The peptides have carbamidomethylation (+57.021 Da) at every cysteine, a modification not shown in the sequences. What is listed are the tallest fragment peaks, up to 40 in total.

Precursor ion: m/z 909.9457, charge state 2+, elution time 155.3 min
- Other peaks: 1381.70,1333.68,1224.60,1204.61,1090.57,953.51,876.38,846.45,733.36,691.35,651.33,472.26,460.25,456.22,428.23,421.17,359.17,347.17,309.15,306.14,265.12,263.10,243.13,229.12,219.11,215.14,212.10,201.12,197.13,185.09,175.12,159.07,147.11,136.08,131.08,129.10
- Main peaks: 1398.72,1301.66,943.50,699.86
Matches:
* SAFDPPNFPICLLGN(+0.98)R | 98%
PTMs: deamidation on N15
Formula: C82H123N21O24S
Monoisotopic mass: 1817.8771 Da
Precursor mass error: -0.1 ppm
Explained intensity: 85%
Cleavages seen: 12 of 15
Species: Mus musculus
Order not shown by the fragments: S1-A2, C11-L12, G14-N15
Peaks accounted for: a2 at 131.08 | b2 at 159.07 | y1 at 175.12 | int PN at 212.10 | int AF at 219.11 | int FD at 263.10 | b3 at 306.14 | int PPN at 309.15 | y3 at 347.17 | int PNF at 359.17 | b4 at 421.17 | int PPNF at 456.22 | y4 at 460.25 | y8²⁺ at 472.26 | y11²⁺ at 651.33 | y12-NH3²⁺ at 691.35 | y12²⁺ at 699.86 | y6 at 733.36 | y7 at 846.45 | b8 at 876.38 | y8 at 943.50 | y9 at 1090.57 | y10 at 1204.61 | y11 at 1301.66 | y12-NH3 at 1381.70 | y12 at 1398.72

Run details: In terms of species, the sample is from Mus musculus. Conditions of this sample: genotype: wild type. The peptides come from proteins digested with trypsin. Acquisition: HCD on Q Exactive Plus.